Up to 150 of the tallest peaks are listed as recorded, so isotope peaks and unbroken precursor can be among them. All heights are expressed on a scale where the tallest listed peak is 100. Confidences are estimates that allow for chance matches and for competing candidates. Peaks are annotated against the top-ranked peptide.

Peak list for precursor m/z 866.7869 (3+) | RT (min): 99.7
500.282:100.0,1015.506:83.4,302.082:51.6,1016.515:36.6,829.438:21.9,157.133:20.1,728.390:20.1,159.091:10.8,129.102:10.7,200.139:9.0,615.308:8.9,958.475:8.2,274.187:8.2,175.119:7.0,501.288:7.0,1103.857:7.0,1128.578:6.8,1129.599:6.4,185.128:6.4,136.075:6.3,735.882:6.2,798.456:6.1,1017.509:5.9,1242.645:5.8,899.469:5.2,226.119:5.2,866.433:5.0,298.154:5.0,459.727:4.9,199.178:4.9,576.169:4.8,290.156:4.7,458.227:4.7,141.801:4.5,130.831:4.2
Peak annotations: 175.119 (y1 +R) | 274.187 (y2 +V) | 500.282 (y4 +PE) | 615.308 (y5 +D) | 728.390 (y6 +L) | 829.438 (y7 +T) | 958.475 (y8 +E) | 1015.506 (y9 +G) | 1128.578 (y10 +I) | 1242.645 (y11 +N) | 798.456 (b6) | 735.882 (b13++) | 298.154 (b2-NH3) | 159.091 (imm W) | 501.288 (y4 isotope) | 1016.515 (y9 isotope)
Top candidate: WKEQLLGSVDVTNIGETLDPEVR
ID confidence: 99%
Formula: C114H184N30O39 | Calculated mass: 2597.3337 Da | Precursor error: +2.0 ppm | Matched intensity: 67% | Cleavages seen: 11 of 22 | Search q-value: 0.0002 | Neutral mass: 2597.339 Da | Order taken from the database: W1-L6, G7-T12, P20-E21

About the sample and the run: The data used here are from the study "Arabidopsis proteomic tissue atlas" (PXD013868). The sample was prepared from Arabidopsis thaliana. The sample: strain: Columbia-0; genotype: wild type. The peptides come from proteins digested with trypsin. Instrument used: Q Exactive HF. Fragmentation used: HCD.